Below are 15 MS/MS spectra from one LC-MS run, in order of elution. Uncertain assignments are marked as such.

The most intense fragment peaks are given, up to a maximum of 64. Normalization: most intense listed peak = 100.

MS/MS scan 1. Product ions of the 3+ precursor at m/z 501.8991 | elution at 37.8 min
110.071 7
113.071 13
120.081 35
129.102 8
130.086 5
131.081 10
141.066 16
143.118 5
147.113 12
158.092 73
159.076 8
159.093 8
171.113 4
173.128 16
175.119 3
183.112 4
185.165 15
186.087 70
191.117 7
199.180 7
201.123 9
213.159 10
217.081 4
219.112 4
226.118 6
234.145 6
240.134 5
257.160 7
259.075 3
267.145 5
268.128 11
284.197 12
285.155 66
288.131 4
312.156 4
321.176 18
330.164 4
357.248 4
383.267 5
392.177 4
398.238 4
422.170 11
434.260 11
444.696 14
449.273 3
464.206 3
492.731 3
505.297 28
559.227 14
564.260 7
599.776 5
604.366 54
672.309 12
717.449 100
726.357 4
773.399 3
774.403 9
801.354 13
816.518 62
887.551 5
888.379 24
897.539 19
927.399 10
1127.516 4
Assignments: none made
Proposed peptides: unassigned

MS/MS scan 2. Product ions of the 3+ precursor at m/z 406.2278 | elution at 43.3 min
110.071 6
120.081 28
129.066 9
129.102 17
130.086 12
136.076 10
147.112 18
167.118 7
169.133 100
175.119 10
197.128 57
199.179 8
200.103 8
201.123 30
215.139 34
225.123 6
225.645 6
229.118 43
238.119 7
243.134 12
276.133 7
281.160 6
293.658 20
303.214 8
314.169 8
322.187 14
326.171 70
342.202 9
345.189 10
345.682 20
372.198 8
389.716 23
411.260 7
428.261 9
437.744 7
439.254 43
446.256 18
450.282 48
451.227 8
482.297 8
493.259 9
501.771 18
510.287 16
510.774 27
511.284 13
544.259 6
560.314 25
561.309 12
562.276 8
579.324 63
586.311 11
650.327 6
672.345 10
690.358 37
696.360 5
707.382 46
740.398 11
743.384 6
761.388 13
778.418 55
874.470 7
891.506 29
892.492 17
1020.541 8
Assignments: a2 (169.133), b3 (326.171), y4 (579.324), b2 (197.128), y6 (778.418), y3 (450.282), y5 (707.382), VE internal (229.118), b4 (439.254), y5-NH3 (690.358), EL-CO internal (215.139), VE-CO internal (201.123), y7 (891.506), Imm-F (120.081), y8²⁺ (510.774), y9²⁺ (560.314), y6²⁺ (389.716), y5-NH3²⁺ (345.682), y1 (147.112), y8-H2O²⁺ (501.771), y7²⁺ (446.256), y1-H2O (129.102), b5 (510.287), y6-NH3 (761.388), EL internal (243.134), y4-H2O (561.309), y1-NH3 (130.086), y5-H2O²⁺ (345.189), VEL internal (342.202), ELA internal (314.169), a5 (482.297), y2 (303.214), AQ internal (200.103), y8 (1020.541), y7-NH3²⁺ (437.744), a4 (411.260), y7-NH3 (874.470), EL-H2O internal (225.123), y3²⁺ (225.645), y4-H2O²⁺ (281.160)
Proposed peptides:
- PVELAQEFRK [0.99]

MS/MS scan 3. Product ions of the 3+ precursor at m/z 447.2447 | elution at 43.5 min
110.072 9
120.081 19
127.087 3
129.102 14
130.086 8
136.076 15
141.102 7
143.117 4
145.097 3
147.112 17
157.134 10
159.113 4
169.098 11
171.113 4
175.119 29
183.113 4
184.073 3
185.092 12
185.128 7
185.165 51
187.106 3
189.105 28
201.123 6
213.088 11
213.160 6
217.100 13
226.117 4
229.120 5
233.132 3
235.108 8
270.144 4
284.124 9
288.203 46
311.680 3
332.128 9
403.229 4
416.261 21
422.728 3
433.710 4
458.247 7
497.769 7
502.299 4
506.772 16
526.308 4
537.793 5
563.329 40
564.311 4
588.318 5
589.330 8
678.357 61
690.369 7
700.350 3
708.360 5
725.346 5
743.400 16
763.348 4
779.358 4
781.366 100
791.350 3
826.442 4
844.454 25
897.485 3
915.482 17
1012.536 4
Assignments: a2 (185.165), y2 (288.203), y1 (175.119), y8 (844.454), y9 (915.482), y7 (743.400), y10²⁺ (506.772), DPA internal (284.124), y5 (589.330), y9²⁺ (458.247), y10-H2O²⁺ (497.769), b2 (213.160), y10 (1012.536), y4 (502.299), y8-H2O (826.442), y3 (403.229), PAT internal (270.144), y8²⁺ (422.728), y9-H2O (897.485)
Proposed peptides:
- VIDPATAT(-18.01)SVDLR [0.50]
- VIDPAT(-18.01)ATSVDLR [0.25]
- none of these [0.25]
These differ only in where the modification sits.

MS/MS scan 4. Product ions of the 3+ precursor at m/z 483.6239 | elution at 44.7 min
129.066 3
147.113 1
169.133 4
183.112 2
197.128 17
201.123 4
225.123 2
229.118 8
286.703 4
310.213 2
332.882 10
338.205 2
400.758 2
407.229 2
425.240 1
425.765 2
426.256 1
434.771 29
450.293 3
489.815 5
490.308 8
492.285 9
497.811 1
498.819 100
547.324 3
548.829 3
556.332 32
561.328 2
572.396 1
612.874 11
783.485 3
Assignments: y8²⁺ (498.819), y9²⁺ (556.332), a2 (197.128), y10²⁺ (612.874), y8-NH3²⁺ (490.308), ID internal (229.118), y8-H2O²⁺ (489.815), ID-CO internal (201.123), y4²⁺ (286.703), y7²⁺ (450.293), y6-NH3 (783.485), y9-H2O²⁺ (547.324), b2 (225.123), b3 (338.205), y6²⁺ (400.758), a3 (310.213), y4 (572.396), IDPV internal (425.240), y1 (147.113)
Proposed peptides:
- (-18.01)-EIIDPVLDRIRK [0.75]
- none of these [0.25]

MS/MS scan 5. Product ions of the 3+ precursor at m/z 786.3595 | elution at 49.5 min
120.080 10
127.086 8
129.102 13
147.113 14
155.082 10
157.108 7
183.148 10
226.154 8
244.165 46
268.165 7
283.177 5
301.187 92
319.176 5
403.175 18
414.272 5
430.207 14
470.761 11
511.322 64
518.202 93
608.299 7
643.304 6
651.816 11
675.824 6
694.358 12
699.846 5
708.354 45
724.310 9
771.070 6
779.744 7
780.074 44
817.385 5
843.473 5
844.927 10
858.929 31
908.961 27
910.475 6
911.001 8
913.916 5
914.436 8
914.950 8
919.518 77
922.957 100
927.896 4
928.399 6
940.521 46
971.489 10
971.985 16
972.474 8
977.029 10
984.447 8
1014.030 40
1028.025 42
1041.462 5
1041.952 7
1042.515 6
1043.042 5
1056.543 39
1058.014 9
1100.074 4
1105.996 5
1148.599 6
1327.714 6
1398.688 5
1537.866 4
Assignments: y1 (147.113), y1-H2O (129.102), Imm-F (120.080), b6 (724.310), y7-H2O (914.436), b16²⁺ (984.447), b15²⁺ isotope (928.399), y10²⁺ (675.824), b18²⁺ (1105.996), b17²⁺ (1041.462), y13²⁺ (817.385), b15²⁺ (927.896)
Proposed peptides:
- RYTMGDAPDFDRS(+27.99)QWLNEK [0.35]
- none of these [0.65]

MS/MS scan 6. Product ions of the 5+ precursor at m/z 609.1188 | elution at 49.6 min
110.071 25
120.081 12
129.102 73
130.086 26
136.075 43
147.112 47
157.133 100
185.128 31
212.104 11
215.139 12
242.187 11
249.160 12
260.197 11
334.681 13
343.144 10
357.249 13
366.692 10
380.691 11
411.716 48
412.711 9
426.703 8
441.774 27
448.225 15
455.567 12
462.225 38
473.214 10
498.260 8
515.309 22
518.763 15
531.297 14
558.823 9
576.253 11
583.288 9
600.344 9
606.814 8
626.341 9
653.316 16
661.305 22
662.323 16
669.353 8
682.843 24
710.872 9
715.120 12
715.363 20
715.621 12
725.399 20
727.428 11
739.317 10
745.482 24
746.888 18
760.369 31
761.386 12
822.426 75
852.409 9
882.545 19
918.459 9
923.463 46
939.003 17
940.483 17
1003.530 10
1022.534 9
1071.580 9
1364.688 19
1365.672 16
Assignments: a2 (157.133), y8 (822.426), y1-H2O (129.102), y8²⁺ (411.716), y1 (147.112), y9 (923.463), Imm-Y (136.075), b8²⁺ (462.225), b2 (185.128), b7 (760.369), y1-NH3 (130.086), Imm-H (110.071), y13²⁺ (682.843), b6 (661.305), y13 (1364.688), y14²⁺ (746.888), y18²⁺ (939.003), b12-H2O²⁺ (653.316), b12²⁺ (662.323), b9²⁺ (518.763), y5 (531.297), y6²⁺ (334.681), y3 (357.249), TL internal (215.139), y13³⁺ (455.567), y2 (260.197), PN internal (212.104), y2-H2O (242.187), b7²⁺ (380.691), PNM internal (343.144), y19²⁺ (1003.530), y18³⁺ (626.341), b10²⁺ (583.288), y10 (1022.534), y19³⁺ (669.353), y14³⁺ (498.260)
Proposed peptides:
- ALSDHHVYLEGTLLKPNMVTPGHACPIK [0.99]

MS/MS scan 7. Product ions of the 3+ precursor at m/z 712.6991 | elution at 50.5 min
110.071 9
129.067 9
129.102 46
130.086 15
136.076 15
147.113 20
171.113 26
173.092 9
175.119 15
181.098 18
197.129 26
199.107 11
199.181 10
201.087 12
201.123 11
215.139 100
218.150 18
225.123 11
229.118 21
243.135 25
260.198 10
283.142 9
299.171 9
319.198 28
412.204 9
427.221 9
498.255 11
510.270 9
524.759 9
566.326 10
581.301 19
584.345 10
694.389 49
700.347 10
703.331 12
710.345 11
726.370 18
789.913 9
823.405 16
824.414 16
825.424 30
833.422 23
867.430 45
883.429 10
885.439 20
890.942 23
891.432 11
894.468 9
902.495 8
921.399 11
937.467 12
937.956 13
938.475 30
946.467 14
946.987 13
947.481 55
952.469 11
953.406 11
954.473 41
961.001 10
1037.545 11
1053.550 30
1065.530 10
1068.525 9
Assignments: none made
Proposed peptides: no peptide assigned

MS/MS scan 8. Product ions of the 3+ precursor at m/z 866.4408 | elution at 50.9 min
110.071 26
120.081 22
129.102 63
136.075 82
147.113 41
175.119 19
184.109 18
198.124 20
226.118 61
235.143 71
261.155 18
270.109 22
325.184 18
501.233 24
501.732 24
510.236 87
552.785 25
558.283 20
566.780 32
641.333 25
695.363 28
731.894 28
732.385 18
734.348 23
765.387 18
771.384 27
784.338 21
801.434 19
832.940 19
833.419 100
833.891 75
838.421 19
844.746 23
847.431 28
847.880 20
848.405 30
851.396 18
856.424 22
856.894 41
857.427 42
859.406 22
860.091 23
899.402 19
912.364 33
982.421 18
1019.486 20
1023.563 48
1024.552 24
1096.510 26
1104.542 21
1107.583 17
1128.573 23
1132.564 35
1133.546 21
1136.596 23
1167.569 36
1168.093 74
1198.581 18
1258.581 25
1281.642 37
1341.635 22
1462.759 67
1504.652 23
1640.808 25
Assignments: b9²⁺ (510.236), Imm-Y (136.075), y14 (1462.759), y1-H2O (129.102), y9 (1023.563), y1 (147.113), b10 (1132.564), b10²⁺ (566.780), y14²⁺ (731.894), b7 (771.384), Imm-H (110.071), b9-NH3²⁺ (501.732), b9-H2O²⁺ (501.233), PGD internal (270.109), b9 (1019.486), GIGP internal (325.184)
Proposed peptides:
- YGGRHTVTM(+15.99)IPGDGIGPELMLHVK with an M+3 precursor [0.60]
- none of these [0.40]

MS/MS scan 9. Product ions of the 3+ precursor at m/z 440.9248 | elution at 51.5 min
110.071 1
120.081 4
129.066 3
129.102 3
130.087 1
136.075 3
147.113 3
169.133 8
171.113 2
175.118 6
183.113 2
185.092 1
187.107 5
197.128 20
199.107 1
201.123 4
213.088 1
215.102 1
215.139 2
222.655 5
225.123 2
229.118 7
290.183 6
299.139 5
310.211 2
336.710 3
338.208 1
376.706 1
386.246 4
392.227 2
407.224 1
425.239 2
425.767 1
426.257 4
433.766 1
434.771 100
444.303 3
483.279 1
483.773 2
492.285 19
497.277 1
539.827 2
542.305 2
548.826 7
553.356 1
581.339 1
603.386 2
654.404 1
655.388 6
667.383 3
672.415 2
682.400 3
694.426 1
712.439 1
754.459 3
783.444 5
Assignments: y7²⁺ (434.771), a2 (197.128), y8²⁺ (492.285), y9²⁺ (548.826), ID internal (229.118), y5-NH3 (655.388), y1 (175.118), y3²⁺ (222.655), y7-NH3²⁺ (426.257), ID-CO internal (201.123), y6²⁺ (386.246), y5²⁺ (336.710), y3 (444.303), y6-NH3 (754.459), IDPV internal (425.239), y5 (672.415), b2 (225.123), y4-NH3 (542.305), y8-NH3²⁺ (483.773), a3 (310.211), y7-H2O²⁺ (425.767), y5-H2O (654.404), DP internal (213.088), DP-CO internal (185.092), PVLDR internal (581.339), b3 (338.208), y8-H2O²⁺ (483.279), PVLDRI internal (694.426)
Proposed peptides:
- (-18.01)-EIIDPVLDRIR [0.75]
- none of these [0.25]

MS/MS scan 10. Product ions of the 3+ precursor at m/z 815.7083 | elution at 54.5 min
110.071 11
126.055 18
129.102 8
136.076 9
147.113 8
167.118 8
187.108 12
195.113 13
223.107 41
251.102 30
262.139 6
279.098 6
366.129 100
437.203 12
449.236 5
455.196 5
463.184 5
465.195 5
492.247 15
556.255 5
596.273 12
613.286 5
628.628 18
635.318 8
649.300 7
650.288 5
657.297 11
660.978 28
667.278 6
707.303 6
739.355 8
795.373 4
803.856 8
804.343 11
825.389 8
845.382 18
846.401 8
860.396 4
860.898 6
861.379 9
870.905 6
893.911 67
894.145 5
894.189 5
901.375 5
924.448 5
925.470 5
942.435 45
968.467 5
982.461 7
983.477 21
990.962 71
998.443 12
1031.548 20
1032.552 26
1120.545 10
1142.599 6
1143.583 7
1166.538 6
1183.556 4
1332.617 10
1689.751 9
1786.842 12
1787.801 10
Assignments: b3 (366.129), y17²⁺ (990.962), y15²⁺ (893.911), y16²⁺ (942.435), a2 (223.107), b2 (251.102), y8 (983.477), y14²⁺ (845.382), y8²⁺ (492.247), PP internal (195.113), a4 (437.203), Imm-H (110.071), y9 (1120.545), y11 (1332.617), y14 (1689.751), Imm-Y (136.076), y1 (147.113), PP-CO internal (167.118), y6 (739.355), y1-H2O (129.102), PPPPME internal (649.300), y17-NH3²⁺ (982.461), PPMEPD internal (667.278), YD internal (279.098), y2 (262.139), b4 (465.195), PPME internal (455.196)
Proposed peptides:
- SYDVPPPPMEPDHPFYSNIS(+27.99)K [0.85]
- SYDVPPPPMEPDHPFYS(+27.99)NISK [0.05]
These differ only in where the modification sits.

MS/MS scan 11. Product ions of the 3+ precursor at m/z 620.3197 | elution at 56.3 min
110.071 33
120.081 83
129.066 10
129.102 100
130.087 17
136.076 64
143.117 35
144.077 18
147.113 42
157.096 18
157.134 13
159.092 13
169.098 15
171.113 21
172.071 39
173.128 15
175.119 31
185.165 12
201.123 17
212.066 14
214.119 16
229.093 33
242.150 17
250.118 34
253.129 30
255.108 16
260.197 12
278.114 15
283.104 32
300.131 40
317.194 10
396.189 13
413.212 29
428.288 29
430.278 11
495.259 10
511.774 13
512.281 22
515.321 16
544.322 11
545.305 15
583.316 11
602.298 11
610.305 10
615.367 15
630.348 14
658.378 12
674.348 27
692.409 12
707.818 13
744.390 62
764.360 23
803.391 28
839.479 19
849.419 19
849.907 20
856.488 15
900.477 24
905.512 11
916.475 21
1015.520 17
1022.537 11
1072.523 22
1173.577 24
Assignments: y1-H2O (129.102), y7 (744.390), y1 (147.113), y4 (428.288), y9 (900.477), y12 (1173.577), y11 (1072.523), y1-NH3 (130.087), y10 (1015.520), y5 (515.321), y6 (630.348), b4-H2O (396.189), y2 (260.197), b5-H2O (495.259)
Proposed peptides:
- QDAVVAVTGDGVNDSPALK with an M+3 precursor [0.99]

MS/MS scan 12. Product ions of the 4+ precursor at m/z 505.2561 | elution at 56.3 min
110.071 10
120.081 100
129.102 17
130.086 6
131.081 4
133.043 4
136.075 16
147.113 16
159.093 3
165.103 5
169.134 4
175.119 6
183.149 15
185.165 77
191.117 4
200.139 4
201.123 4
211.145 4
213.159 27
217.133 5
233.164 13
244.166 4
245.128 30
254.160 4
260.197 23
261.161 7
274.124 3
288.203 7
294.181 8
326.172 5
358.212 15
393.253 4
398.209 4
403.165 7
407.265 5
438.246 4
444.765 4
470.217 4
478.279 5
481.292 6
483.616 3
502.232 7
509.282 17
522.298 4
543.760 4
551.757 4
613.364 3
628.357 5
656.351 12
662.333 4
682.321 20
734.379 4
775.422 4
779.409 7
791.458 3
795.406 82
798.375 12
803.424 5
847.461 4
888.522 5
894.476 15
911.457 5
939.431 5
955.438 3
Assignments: Imm-F (120.081), y6 (795.406), y1-H2O (129.102), b5 (509.282), Imm-Y (136.075), y1 (147.113), b6 (656.351), a5 (481.292), y1-NH3 (130.086), a6 (628.357), b7 (803.424), y8²⁺ (551.757), b2 (254.160), Imm-C(cam) (133.043), y6²⁺ (398.209), b4 (438.246), a7 (775.422), y7 (955.438)
Proposed peptides:
- RPPSAFFLFC(+57.02)SEYRP(+15.99)K [0.25]
- none of these [0.75]

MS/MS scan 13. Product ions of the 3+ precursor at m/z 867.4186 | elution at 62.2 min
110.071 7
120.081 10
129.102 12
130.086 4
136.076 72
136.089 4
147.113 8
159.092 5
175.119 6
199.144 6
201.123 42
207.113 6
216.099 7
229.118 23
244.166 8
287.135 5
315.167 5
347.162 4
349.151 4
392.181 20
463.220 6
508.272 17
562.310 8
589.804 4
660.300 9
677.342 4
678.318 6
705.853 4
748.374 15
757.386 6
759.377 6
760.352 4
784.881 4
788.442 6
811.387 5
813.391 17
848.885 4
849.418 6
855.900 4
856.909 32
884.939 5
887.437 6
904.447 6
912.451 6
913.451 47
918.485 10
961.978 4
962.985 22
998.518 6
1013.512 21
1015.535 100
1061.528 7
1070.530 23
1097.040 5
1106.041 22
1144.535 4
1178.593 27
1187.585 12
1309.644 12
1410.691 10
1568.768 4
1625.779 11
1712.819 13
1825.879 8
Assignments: y9 (1015.535), Imm-Y (136.076), a2 (201.123), y10 (1178.593), b2 (229.118), b3 (392.181), y9²⁺ (508.272), y6 (748.374), y1-H2O (129.102), y8 (918.485), b6-H2O (660.300), y1 (147.113), y4 (562.310), NT internal (216.099), b4 (463.220), y9-NH3 (998.518), b7-H2O (759.377), b6 (678.318), y17²⁺ (912.451), ANT internal (287.135), NTV internal (315.167), y5 (677.342), y16²⁺ (855.900), YAN internal (349.151), b7-NH3 (760.352), y18²⁺ (961.978), y10²⁺ (589.804), y1-NH3 (130.086)
Proposed peptides:
- DLYANTVLSGGT(-18.01)TM(+15.99)YPGIADRMQK [0.30]
- DLYANTVLSGGTT(-18.01)M(+15.99)YPGIADRMQK [0.30]
- DLYANTVLS(-18.01)GGTTM(+15.99)YPGIADRMQK [0.15]
- DLYANTVLS(-18.01)GGTTM(+15.99)YPGLADRMQK [0.15]

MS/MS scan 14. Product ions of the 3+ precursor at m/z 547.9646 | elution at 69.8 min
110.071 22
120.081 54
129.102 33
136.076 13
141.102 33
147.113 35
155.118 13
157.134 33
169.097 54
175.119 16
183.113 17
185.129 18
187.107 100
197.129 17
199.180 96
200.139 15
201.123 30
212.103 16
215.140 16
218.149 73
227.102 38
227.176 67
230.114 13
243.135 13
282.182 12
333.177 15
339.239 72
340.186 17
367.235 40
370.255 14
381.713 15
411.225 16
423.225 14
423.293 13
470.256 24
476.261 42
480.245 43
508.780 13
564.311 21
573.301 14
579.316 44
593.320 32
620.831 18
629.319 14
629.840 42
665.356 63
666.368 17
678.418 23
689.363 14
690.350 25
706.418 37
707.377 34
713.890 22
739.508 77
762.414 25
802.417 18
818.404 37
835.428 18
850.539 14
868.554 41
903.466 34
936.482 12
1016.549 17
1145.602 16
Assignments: y2 (218.149), Imm-F (120.081), y5 (579.316), y4 (480.245), b4-H2O (367.235), b7 (706.418), y7-NH3 (818.404), y1 (147.113), y6 (707.377), a2 (157.134), y1-H2O (129.102), b6 (593.320), y2-NH3 (201.123), y6-NH3 (690.350), a7 (678.418), b2 (185.129), y7 (835.428), b11-NH3 (1145.602), y3 (333.177), y2-H2O (200.139), y11²⁺ (629.319), y6-H2O (689.363), PE(-18.01)LT internal (423.225), y8 (936.482)
Proposed peptides:
- ALTVPE(-18.01)LTQQVFDAK [0.50]
- ALT(-18.01)VPELTQQVFDAK [0.35]
- none of these [0.15]
These differ only in where the modification sits.

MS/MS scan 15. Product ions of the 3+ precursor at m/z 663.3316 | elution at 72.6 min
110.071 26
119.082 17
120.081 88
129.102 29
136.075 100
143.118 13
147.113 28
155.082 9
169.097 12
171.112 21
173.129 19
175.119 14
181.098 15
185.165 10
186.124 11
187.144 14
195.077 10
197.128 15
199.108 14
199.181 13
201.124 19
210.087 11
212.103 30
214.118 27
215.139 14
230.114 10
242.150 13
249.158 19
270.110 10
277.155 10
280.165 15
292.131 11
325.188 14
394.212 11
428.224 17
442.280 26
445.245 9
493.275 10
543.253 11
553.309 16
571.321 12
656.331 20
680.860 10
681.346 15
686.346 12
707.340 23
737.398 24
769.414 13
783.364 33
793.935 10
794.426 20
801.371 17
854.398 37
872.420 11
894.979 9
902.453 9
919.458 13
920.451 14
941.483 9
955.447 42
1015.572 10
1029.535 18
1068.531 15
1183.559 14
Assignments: none made
Proposed peptides: unidentified

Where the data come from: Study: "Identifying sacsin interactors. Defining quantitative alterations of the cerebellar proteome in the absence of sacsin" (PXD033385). The study's record names Homo sapiens and Mus musculus. The study asks what sacsin, the protein lost in the neurodegenerative ataxia ARSACS, does in neurons. Endogenous sacsin was immunoprecipitated from SH-SY5Y cells differentiated into neurons, with SACS knockout cells as the negative control, to find its interactors. Label-free proteomics compared cerebella of 5-month-old Sacs knockout and wild-type mice (3 each, each injected twice). The sample: strain: C57BL/6; material: cerebellum; genotype: Sacs knockout; extract: whole tissue lysate (8 M urea); method: Orbitrap Exploris 480. The protein sample was treated with trypsin for digestion. Fragmentation was done with HCD.